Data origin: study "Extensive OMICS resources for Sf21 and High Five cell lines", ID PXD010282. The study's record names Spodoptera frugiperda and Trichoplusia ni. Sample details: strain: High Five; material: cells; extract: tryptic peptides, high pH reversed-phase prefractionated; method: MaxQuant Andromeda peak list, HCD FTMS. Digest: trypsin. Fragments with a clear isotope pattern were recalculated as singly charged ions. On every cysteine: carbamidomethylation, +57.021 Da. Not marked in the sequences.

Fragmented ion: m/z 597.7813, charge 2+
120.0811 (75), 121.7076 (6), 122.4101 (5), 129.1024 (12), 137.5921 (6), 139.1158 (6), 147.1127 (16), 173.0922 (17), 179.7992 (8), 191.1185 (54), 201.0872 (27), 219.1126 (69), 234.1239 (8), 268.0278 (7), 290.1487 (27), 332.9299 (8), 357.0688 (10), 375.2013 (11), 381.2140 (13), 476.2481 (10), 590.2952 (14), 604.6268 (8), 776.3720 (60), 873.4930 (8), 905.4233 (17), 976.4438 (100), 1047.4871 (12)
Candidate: FAAEWNTNNK, 99%
PTMs: none; Elemental formula: C53H75N15O17; Error: +1.3 ppm; Stretches of unproven order: none
Annotated peaks: y1 (147.1127) | y3 (375.2013) | y4 (476.2481) | y5 (590.2952) | y6 (776.3720) | y7 (905.4233) | y8 (976.4438) | y9 (1047.4871) | b2 (219.1126) | b3 (290.1487) | y1-H2O (129.1024) | a2 (191.1185) | int. AE-CO (173.0922) | int. AE (201.0872) | immonium F (120.0811)